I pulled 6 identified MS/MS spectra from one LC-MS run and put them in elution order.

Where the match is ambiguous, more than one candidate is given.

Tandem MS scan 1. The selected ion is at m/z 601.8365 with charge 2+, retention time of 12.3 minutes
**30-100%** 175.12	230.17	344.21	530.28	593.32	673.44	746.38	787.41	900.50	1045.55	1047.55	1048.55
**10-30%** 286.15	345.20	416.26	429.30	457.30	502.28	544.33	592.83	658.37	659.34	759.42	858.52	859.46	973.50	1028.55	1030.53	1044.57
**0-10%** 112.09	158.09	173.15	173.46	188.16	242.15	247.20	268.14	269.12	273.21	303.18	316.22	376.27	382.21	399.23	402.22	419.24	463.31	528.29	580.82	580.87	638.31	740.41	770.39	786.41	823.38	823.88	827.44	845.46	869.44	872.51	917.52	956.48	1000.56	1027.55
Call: (tmt)-NLSGGELQR, 99%
Ion assignments:
112.09: immonium R-NH3
158.09: y1-NH3
175.12: y1
230.17: cleaved tag
242.15: int. LQ
286.15: y2-NH3
303.18: y2
316.22: a1
344.21: b1
399.23: y3-NH3
416.26: y3
429.30: a2
457.30: b2
544.33: b3
592.83: precursor-H2O++
593.32: precursor-NH3++
658.37: b5
659.34: y6
746.38: y7
759.42: a6
770.39: b6-NH3
787.41: b6
859.46: y8
872.51: a7
900.50: b7
1000.56: a8
1028.55: b8

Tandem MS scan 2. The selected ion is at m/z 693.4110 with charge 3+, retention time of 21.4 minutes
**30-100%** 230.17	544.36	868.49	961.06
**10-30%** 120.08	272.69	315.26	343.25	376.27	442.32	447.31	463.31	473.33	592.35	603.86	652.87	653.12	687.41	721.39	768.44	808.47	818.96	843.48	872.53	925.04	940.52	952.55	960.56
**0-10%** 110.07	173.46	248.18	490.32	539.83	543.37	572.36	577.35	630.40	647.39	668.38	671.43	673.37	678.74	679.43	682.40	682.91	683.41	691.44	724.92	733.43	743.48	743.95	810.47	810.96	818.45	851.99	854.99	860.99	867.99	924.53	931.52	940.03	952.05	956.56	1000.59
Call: (tmt)-IVTSIEQK(tmt)EESK(tmt), 99%
Ion assignments:
230.17: cleaved tag
315.26: a1
343.25: b1
376.27: y1
442.32: b2
463.31: y2
539.83: y5++
543.37: b3
592.35: y3
603.86: y6++
630.40: b4
668.38: y7++
679.43: b8++
687.41: precursor-H2O+++
721.39: y4
724.92: y8++
743.48: b5
743.95: b9++
768.44: y9++
808.47: b10++
818.96: y10++
843.48: b11-NH3++
851.99: b11++
868.49: y11++
872.53: b6
1000.59: b7

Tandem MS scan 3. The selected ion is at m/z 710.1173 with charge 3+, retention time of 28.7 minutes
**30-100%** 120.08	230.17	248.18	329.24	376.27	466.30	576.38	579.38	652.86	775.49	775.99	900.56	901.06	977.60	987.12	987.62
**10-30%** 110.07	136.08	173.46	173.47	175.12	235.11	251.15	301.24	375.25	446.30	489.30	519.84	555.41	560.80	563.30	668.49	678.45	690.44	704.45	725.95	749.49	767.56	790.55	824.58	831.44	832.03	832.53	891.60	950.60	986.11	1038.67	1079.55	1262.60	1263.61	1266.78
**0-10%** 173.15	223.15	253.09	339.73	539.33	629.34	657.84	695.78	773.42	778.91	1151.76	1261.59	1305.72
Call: (tmt)-VHLVALDIFTGK(tmt)K(tmt), 99%
Ion assignments:
110.07: immonium H
120.08: immonium F
223.15: int. HL-CO
230.17: cleaved tag
251.15: int. HL
301.24: a1
329.24: b1
339.73: b4++
375.25: b5++
376.27: y1
446.30: y4++
466.30: b2
489.30: b7++
519.84: y5++
576.38: y6++
579.38: b3
678.45: b4
690.44: y8++
704.45: precursor-NH3+++
725.95: y9++
749.49: b5
775.49: y10++
775.99: y10++ isotope
790.55: y3
832.03: y11++
832.53: y11++ isotope
891.60: y4
900.56: y12++
901.06: y12++ isotope
977.60: b7
1038.67: y5
1151.76: y6
1266.78: y7

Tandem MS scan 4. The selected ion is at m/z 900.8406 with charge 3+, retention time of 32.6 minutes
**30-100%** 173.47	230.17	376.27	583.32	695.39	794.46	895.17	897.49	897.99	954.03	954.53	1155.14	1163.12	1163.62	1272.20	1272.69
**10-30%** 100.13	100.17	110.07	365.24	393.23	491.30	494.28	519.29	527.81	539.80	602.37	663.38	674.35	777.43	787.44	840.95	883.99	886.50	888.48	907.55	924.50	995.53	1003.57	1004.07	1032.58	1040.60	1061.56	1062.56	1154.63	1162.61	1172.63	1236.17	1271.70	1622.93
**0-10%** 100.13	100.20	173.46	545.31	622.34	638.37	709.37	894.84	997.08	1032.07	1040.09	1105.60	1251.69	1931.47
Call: (tmt)-YTQSGGVRPFGISTLIVGFDK(tmt), 99%
Ion assignments:
230.17: cleaved tag
365.24: a1
376.27: y1
393.23: b1
491.30: y2
494.28: b2
539.80: b8++
622.34: b3
638.37: y3
695.39: y4
709.37: b4
777.43: y5-NH3
794.46: y5
840.95: b14++
888.48: b15-H2O++
894.84: precursor-H2O+++
895.17: precursor-NH3+++
897.49: b15++
897.99: b15++ isotope
907.55: y6
954.03: b16++
954.53: b16++ isotope
1003.57: b17++
1004.07: b17++ isotope
1032.07: b18++
1032.58: b18++ isotope
1040.09: y18++
1040.60: y18++ isotope
1061.56: b8-NH3
1062.56: b8-NH3 isotope
1105.60: b19++
1163.12: b20++
1163.62: b20++ isotope
1622.93: y13

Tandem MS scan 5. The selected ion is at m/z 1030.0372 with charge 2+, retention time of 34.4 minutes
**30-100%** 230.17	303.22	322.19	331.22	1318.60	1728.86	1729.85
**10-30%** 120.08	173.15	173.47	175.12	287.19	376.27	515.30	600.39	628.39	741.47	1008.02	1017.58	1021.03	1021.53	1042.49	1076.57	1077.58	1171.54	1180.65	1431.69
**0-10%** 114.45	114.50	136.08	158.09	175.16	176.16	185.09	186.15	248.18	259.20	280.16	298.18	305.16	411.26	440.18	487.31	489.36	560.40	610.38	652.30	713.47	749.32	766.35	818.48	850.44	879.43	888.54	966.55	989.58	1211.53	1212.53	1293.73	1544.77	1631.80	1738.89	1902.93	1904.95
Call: (tmt)-TPSLIFEYINNTDFR, 99%
Ion assignments:
120.08: immonium F
136.08: immonium Y
158.09: y1-NH3
175.12: y1
185.09: int. PS
230.17: cleaved tag
280.16: int. PSL-H2O
298.18: int. PSL
303.22: a1
305.16: y2-NH3
322.19: y2
331.22: b1
411.26: int. PSLI
440.18: int. FEY
487.31: a3
515.30: b3
600.39: a4
610.38: b4-H2O
628.39: b4
652.30: y5
713.47: a5
741.47: b5
749.32: y6-NH3
766.35: y6
879.43: y7
888.54: b6
989.58: a7
1017.58: b7
1021.03: precursor-H2O++
1021.53: precursor-NH3++
1042.49: y8
1171.54: y9
1180.65: b8
1293.73: b9
1318.60: y10
1431.69: y11
1544.77: y12
1631.80: y13
1728.86: y14
1729.85: y14 isotope

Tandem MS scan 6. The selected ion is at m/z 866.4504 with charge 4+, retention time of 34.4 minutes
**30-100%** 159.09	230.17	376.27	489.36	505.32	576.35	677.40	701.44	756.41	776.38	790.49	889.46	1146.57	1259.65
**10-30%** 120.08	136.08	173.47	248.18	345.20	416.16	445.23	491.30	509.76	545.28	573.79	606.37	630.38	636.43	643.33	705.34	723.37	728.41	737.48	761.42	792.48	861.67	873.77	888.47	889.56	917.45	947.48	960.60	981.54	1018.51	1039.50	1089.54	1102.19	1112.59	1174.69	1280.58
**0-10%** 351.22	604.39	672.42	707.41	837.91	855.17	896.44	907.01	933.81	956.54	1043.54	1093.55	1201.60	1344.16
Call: (tmt)-LC(cam)SDAIEAGIWNDLGSGSNVDVAVITAEK(tmt), 99%
Ion assignments:
159.09: immonium W
230.17: cleaved tag
376.27: y1
416.16: int. WND
505.32: y2
576.35: y3
677.40: y4
705.34: b4
776.38: b5
790.49: y5
889.46: b6
889.56: y6
960.60: y7
1018.51: b7
1089.54: b8
1146.57: b9
1174.69: y9
1259.65: b10

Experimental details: The biological source of the sample is Thermochaetoides thermophila. Sample details: strain: CGMCC 3.17990; material: mycelium; medium: CCM medium; time: 3 days growth; temperature: 30, 50 and 55 °C mixed in one TMT set; fraction: 17. Protease: trypsin. Recorded with HCD fragmentation (instrument: Q Exactive Plus).